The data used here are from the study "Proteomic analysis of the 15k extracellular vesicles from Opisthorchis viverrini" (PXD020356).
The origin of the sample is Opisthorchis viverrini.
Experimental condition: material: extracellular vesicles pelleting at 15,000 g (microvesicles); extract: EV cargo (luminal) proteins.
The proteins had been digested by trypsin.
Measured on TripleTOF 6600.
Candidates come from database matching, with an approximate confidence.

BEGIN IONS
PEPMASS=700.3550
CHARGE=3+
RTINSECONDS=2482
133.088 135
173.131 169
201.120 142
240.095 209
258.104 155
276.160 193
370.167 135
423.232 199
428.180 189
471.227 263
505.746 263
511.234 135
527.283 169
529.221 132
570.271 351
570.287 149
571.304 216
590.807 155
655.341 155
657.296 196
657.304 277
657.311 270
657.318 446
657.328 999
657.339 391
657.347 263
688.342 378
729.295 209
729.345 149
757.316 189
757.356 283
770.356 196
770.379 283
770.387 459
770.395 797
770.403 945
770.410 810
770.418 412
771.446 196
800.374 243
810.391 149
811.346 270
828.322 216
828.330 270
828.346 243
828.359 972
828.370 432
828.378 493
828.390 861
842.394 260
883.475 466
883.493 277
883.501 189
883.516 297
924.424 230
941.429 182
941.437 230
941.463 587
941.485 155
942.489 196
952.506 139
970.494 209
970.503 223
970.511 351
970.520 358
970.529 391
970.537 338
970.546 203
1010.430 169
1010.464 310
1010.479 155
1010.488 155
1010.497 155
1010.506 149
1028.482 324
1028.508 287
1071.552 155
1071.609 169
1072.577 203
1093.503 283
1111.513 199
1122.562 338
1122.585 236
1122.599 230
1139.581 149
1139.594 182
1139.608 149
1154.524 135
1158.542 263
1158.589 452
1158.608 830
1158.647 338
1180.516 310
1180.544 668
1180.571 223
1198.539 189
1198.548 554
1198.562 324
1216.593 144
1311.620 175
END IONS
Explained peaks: y2 +EK = 276.16; y3 +F = 423.23; y4 +F = 570.29; y5 +S = 657.33; y6 +L = 770.41; y7 +L = 883.49; y8 +S = 970.53; y9 +T = 1071.55; y10 +S = 1158.61; b8 = 828.37; b9 +I = 941.46; b10 +S = 1028.48; b12 +TS = 1216.59; y8-H2O = 952.51; y9-H2O++ = 527.28; b8-NH3 = 811.35; b9-NH3 = 924.42; b10-H2O = 1010.48; b11-H2O = 1111.51; b12-H2O = 1198.56; b13-H2O = 1311.62; internal PSNE = 428.18
What it could be:
#1 VPSNETEAISTSLLSFFEK, probability 0.99
Molecular formula: C94H147N21O33; Calculated monoisotopic mass: 2098.0470 Da; Precursor mass error: -1.8 ppm; Matched intensity: 25%; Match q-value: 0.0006; From protein: GDP dissociation inhibitor (X801_06348, A0A1S8WTQ2); Protein positions: 119-137; Residues the ladder does not order: V1-A8, E18-K19